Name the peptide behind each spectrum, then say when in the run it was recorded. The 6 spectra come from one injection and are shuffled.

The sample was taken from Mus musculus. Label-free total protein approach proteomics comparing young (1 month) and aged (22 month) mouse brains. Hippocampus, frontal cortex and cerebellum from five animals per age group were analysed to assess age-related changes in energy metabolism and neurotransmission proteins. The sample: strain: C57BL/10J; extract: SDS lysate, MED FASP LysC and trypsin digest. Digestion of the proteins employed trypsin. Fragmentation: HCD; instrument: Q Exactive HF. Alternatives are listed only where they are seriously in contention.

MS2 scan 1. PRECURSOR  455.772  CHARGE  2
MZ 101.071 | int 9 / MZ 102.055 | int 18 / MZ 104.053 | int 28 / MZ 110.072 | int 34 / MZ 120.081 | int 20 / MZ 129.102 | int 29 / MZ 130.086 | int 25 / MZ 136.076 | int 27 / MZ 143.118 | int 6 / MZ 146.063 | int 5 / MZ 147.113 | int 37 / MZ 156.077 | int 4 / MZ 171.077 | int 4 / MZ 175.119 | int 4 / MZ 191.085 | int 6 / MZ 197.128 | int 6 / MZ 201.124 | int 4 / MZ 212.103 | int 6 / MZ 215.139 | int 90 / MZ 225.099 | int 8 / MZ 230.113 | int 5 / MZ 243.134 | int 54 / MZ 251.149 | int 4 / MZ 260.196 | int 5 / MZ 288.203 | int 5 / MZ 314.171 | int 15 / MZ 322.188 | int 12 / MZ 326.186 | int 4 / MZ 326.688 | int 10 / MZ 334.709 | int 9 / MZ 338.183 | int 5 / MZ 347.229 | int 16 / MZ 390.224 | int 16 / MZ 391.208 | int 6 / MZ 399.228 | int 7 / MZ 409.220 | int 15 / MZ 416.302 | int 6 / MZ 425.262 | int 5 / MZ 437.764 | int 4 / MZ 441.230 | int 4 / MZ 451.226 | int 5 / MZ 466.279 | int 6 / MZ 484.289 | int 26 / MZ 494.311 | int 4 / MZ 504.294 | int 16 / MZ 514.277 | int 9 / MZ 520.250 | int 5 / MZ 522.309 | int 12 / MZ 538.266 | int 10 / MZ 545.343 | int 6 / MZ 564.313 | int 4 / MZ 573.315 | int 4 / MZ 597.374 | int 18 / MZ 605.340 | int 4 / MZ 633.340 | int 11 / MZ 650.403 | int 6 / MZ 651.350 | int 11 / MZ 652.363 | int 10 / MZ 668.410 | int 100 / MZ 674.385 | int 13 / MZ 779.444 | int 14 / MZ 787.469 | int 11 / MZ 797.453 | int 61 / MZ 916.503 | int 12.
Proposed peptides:
1. LEALHSIK, probability 0.99
Labelled peaks:
- immonium E, 102.06
- immonium H, 110.07
- y(1)-18, 129.10
- y(1)-17, 130.09
- y(1), 147.11
- internal SI, 201.12
- a(2), 215.14
- internal HS, 225.10
- b(2), 243.13
- internal LH, 251.15
- y(2), 260.20
- b(3), 314.17
- internal ALH, 322.19
- y(6)^2, 334.71
- internal LHS, 338.18
- y(3), 347.23
- y(7)-18^2, 390.22
- y(7)^2, 399.23
- internal ALHS, 409.22
- y(4)-18, 466.28
- y(4), 484.29
- b(5), 564.31
- y(5), 597.37
- b(6)-18, 633.34
- y(6)-18, 650.40
- b(6), 651.35
- y(6), 668.41
- y(7)-18, 779.44
- y(7), 797.45
RT (min): 47.8

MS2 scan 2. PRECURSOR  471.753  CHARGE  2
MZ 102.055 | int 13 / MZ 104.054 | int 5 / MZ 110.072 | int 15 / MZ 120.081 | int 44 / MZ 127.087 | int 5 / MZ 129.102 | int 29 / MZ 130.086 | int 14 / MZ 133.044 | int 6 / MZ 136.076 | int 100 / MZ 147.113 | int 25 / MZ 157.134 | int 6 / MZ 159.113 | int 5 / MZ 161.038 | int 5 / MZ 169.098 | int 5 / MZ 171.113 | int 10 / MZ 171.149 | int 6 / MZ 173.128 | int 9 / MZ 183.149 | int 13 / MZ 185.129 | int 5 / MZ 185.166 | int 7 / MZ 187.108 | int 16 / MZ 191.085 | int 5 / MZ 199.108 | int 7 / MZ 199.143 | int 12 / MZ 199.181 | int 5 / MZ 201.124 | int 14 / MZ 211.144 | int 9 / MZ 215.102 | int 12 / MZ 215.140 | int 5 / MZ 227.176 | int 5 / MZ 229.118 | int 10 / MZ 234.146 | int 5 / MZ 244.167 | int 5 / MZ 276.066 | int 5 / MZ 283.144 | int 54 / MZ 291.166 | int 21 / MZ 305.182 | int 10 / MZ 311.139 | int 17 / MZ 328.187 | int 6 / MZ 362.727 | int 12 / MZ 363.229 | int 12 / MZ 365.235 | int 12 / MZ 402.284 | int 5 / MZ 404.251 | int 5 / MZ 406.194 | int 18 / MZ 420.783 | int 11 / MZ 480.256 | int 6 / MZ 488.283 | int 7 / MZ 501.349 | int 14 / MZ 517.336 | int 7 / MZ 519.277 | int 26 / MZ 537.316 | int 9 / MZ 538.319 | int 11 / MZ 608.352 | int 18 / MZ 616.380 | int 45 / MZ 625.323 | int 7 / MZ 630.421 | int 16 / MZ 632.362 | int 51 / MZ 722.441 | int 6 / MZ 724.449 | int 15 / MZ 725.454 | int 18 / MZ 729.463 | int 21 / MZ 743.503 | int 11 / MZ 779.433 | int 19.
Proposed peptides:
1. YFILN(+0.98)GSK, probability 0.99
Labelled peaks:
- immonium F, 120.08
- y(1)-18, 129.10
- y(1)-17, 130.09
- immonium Y, 136.08
- y(1), 147.11
- internal IL-28, 199.18
- internal LN(+0.98)-28, 201.12
- internal IL, 227.18
- internal LN(+0.98), 229.12
- y(2), 234.15
- a(2), 283.14
- y(3), 291.17
- b(2), 311.14
- y(4), 406.19
- y(5), 519.28
- y(6), 632.36
- y(7), 779.43
RT (min): 66.5

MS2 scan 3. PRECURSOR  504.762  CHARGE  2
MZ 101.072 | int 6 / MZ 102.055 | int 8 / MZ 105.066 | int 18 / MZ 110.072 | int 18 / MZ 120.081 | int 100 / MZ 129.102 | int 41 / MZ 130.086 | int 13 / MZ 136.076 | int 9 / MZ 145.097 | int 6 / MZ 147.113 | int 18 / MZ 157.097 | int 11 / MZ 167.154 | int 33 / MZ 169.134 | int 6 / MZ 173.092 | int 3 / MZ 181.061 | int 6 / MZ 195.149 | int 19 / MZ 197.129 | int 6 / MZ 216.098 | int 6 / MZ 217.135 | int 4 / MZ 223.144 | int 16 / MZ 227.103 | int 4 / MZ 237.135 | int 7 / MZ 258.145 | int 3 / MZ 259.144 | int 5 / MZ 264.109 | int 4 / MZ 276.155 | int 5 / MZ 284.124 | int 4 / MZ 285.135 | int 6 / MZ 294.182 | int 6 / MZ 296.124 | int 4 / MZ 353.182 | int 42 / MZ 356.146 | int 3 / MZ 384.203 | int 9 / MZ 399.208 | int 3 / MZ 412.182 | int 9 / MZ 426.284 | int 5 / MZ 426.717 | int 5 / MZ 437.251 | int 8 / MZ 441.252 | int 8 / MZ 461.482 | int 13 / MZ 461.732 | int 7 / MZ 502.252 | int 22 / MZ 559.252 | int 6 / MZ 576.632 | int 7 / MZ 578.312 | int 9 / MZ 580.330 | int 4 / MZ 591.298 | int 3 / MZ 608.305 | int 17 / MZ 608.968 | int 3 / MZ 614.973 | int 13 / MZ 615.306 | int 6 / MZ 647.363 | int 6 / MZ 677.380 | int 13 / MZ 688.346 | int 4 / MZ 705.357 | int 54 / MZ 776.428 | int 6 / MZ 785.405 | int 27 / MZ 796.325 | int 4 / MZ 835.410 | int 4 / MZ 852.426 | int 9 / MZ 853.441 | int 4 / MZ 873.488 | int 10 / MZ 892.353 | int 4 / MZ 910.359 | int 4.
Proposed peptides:
1. GVFPGEQFK, probability 0.98
Labelled peaks:
- immonium Q, 101.07
- immonium E, 102.06
- immonium F, 120.08
- a(2), 129.10
- y(1)-17, 130.09
- y(1), 147.11
- b(2), 157.10
- internal PGE, 284.12
- y(2), 294.18
- y(6)^2, 353.18
- internal PGEQ, 412.18
- y(7)^2, 426.72
- internal PGEQF, 559.25
- y(5), 608.31
- y(6), 705.36
- y(7), 852.43
RT (min): 60.5

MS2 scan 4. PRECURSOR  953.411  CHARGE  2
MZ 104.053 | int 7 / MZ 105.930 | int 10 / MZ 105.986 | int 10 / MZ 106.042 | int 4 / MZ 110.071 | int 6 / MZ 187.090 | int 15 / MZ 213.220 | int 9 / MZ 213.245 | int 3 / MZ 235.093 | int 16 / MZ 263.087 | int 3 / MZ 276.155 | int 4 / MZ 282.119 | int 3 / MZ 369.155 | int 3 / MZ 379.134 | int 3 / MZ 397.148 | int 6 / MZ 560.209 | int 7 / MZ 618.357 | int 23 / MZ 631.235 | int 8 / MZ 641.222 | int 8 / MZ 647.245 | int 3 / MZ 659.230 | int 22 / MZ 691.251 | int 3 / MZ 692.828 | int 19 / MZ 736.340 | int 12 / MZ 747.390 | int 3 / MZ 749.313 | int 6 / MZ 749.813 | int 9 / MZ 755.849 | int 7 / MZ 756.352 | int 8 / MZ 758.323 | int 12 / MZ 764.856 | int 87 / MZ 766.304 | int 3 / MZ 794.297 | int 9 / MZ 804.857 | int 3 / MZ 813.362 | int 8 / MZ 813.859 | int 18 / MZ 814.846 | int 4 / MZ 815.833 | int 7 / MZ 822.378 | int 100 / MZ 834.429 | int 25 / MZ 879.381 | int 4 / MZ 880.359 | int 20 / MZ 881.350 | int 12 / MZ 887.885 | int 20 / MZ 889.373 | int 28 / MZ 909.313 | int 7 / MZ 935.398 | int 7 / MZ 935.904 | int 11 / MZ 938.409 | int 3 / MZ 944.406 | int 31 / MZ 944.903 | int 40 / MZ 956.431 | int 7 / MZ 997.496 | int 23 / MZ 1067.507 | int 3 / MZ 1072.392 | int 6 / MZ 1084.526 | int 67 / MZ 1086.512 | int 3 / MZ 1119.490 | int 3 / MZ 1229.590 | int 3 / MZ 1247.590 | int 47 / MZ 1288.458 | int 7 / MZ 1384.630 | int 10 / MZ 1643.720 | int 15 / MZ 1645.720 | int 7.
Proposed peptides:
1. MMN(+0.98)GSHYSYSESRVEK, probability 0.99
Labelled peaks:
- immonium M, 104.05
- immonium H, 110.07
- a(2), 235.09
- b(2), 263.09
- y(2), 276.16
- internal GSH, 282.12
- internal N(+0.98)GSH, 397.15
- y(5), 618.36
- a(6), 631.24
- b(6)-18, 641.22
- b(6), 659.23
- y(11)^2, 692.83
- y(12)^2, 736.34
- y(6), 747.39
- y(13)-18^2, 755.85
- y(13)-17^2, 756.35
- y(13)^2, 764.86
- b(13)^2, 766.30
- y(14)-18^2, 813.36
- y(14)-17^2, 813.86
- b(14)^2, 815.83
- y(14)^2, 822.38
- y(7), 834.43
- y(15)-17^2, 879.38
- b(15)^2, 880.36
- y(15)^2, 887.89
- b(8), 909.31
- parent-18^2, 944.41
- parent-17^2, 944.90
- y(8), 997.50
- y(9)-17, 1067.51
- b(9), 1072.39
- y(9), 1084.53
- y(10)-18, 1229.59
- y(10), 1247.59
- b(11), 1288.46
- y(11), 1384.63
- y(14), 1643.72
RT (min): 35.1

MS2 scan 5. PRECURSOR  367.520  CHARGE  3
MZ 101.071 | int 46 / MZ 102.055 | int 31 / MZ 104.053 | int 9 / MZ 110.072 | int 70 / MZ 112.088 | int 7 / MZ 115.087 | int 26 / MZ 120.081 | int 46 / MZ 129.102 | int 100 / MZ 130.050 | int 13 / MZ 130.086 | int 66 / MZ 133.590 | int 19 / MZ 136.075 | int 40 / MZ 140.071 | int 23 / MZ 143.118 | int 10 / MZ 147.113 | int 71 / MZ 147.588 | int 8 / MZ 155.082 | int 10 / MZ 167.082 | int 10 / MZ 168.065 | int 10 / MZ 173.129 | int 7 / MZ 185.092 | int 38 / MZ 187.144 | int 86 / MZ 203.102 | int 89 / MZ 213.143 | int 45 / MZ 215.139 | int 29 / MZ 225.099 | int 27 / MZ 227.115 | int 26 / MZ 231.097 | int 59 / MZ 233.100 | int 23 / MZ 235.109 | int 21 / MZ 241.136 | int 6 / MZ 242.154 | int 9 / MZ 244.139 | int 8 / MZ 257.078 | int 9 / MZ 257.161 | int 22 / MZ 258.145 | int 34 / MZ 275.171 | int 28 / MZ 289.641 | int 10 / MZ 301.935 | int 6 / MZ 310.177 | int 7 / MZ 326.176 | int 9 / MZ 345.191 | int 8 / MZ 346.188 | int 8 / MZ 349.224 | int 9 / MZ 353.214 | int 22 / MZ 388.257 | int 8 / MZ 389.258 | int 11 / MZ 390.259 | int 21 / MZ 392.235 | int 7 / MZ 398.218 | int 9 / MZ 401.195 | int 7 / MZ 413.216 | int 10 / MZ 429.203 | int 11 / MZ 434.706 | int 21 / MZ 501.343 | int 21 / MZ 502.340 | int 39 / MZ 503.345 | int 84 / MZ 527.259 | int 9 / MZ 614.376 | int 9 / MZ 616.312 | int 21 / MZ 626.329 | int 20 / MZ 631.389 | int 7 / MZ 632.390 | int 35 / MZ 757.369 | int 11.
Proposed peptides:
1. TLEMVNHEK, probability 0.99
Labelled peaks:
- immonium E, 102.06
- immonium M, 104.05
- immonium H, 110.07
- y(1)-18, 129.10
- y(1)-17, 130.09
- y(1), 147.11
- a(2), 187.14
- b(2), 215.14
- y(2)-18, 258.15
- y(3), 413.22
- y(7)-18^2, 434.71
- y(4), 527.26
- y(5), 626.33
- y(6), 757.37
RT (min): 25.9

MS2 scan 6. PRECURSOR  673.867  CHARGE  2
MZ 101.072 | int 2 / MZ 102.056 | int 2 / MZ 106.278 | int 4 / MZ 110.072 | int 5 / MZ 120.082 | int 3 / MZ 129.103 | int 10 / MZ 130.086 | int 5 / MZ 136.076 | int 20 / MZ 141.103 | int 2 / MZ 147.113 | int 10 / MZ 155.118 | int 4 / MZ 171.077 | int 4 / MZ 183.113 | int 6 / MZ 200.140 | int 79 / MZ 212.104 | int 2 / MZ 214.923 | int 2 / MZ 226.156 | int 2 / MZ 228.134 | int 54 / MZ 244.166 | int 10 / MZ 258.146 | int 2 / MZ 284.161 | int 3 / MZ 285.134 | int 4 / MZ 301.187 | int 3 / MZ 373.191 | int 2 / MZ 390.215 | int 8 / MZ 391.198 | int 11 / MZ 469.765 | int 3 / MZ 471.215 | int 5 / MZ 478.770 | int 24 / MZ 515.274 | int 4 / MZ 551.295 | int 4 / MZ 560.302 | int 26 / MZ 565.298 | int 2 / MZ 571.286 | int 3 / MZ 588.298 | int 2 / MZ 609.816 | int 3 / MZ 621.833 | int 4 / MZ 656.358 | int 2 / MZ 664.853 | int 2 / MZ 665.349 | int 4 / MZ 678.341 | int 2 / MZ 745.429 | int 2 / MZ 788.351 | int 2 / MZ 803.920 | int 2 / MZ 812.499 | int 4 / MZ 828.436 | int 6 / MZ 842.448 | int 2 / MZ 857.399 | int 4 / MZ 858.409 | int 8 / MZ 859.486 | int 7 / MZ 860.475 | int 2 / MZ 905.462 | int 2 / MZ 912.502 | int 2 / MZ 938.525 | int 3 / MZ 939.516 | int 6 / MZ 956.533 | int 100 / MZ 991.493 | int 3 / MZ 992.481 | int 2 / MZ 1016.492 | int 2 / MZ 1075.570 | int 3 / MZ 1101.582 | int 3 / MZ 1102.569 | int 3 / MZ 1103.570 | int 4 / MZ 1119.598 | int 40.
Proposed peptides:
1. NIYPNFRPTPK, probability 0.99
Labelled peaks:
- immonium F, 120.08
- y(1)-18, 129.10
- y(1)-17, 130.09
- immonium Y, 136.08
- y(1), 147.11
- a(2), 200.14
- internal PN, 212.10
- y(2)-18, 226.16
- b(2), 228.13
- y(2), 244.17
- b(3)-18, 373.19
- b(3), 391.20
- y(8)-18^2, 469.77
- y(8)^2, 478.77
- internal PNFR, 515.27
- y(9)-18^2, 551.30
- y(9)^2, 560.30
- parent-17^2, 665.35
- y(7)-17, 842.45
- y(7), 859.49
- b(7), 905.46
- y(8)-18, 938.53
- y(8), 956.53
- a(9), 1075.57
- y(9)-18, 1101.58
- y(9)-17, 1102.57
- b(9), 1103.57
- y(9), 1119.60
RT (min): 53.4